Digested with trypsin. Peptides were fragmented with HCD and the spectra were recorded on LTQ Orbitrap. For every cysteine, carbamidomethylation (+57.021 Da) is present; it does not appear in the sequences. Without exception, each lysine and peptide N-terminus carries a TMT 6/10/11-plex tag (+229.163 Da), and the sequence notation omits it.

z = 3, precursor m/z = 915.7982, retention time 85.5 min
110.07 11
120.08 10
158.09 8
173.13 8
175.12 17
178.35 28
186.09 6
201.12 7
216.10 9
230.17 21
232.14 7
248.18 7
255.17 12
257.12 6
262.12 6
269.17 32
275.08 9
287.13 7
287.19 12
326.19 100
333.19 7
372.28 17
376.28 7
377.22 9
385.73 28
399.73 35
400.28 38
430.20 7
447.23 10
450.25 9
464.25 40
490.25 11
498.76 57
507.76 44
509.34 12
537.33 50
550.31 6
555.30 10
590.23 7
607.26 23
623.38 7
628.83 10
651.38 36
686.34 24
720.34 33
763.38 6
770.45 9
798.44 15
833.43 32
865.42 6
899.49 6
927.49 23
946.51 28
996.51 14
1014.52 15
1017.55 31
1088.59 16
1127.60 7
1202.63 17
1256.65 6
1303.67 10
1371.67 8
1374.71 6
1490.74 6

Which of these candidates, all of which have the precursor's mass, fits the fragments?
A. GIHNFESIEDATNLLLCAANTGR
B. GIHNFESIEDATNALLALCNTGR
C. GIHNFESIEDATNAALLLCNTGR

Answer C: GIHNFESIEDATNAALLLCNTGR. Matching b and y ions: 25 for A, 28 for B and 30 for C.

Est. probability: 0.99
Fragment ions: immonium H = 110.07 | immonium F = 120.08 | y1-NH3 = 158.09 | int(SI-CO) = 173.13 | y1 = 175.12 | int(NA) = 186.09 | int(SI) = 201.12 | int(TN) = 216.10 | intact tag = 230.17 | y2 = 232.14 | int(NAA) = 257.12 | int(NF) = 262.12 | b3²⁺ = 269.17 | int(CN) = 275.08 | int(ATN) = 287.13 | b1 = 287.19 | b4²⁺ = 326.19 | y3 = 333.19 | a2 = 372.28 | b5²⁺ = 399.73 | b2 = 400.28 | y4-NH3 = 430.20 | y4 = 447.23 | b6²⁺ = 464.25 | b7-H2O²⁺ = 498.76 | b7²⁺ = 507.76 | a3 = 509.34 | b3 = 537.33 | b8-H2O²⁺ = 555.30 | y5-NH3 = 590.23 | y5 = 607.26 | a4 = 623.38 | b9²⁺ = 628.83 | b4 = 651.38 | b10²⁺ = 686.34 | y6 = 720.34 | b12-H2O²⁺ = 763.38 | a5 = 770.45 | b5 = 798.44 | y7 = 833.43 | a6 = 899.49 | b6 = 927.49 | y8 = 946.51 | b7-H2O = 996.51 | b7 = 1014.52 | y9 = 1017.55 | y10 = 1088.59 | b8 = 1127.60 | y11 = 1202.63 | b9 = 1256.65 | y12 = 1303.67 | b10 = 1371.67 | y13 = 1374.71